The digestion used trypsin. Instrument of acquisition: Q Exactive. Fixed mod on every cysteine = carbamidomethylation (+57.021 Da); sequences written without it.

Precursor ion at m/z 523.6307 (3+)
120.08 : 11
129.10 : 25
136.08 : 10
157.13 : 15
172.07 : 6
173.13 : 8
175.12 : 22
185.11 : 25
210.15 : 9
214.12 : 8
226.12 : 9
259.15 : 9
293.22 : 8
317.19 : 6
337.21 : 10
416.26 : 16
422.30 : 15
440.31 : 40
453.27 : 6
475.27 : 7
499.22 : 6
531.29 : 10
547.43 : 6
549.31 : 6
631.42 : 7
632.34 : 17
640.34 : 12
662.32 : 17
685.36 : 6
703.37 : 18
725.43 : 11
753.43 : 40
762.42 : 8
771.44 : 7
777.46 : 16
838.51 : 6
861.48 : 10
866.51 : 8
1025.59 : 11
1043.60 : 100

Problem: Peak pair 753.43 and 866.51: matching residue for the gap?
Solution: The gap is 113.08, which matches leucine or isoleucine (L/I), residue mass 113.08.

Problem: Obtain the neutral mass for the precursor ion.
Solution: 1567.870 Da, found by subtracting 1.00728 from the m/z and multiplying the difference by 3.

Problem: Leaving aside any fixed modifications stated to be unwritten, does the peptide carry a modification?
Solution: No, there is none to report.

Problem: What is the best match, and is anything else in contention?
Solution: DGTRPLLIATDVAAR
Certainty: 99%
Other candidates: none

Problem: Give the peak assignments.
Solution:
* 175.12 = y1
* 317.19 = y3
* 416.26 = y4
* 531.29 = y5
* 632.34 = y6
* 640.34 = b6
* 685.36 = y7-H2O
* 703.37 = y7
* 725.43 = a7
* 753.43 = b7
* 838.51 = a8
* 866.51 = b8
* 1025.59 = y10-NH3

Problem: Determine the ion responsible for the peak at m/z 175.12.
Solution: m/z 175.12: y1, the last residue (R), charge 1+.

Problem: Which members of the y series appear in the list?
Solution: y1, y3, y4, y5, y6 and y7.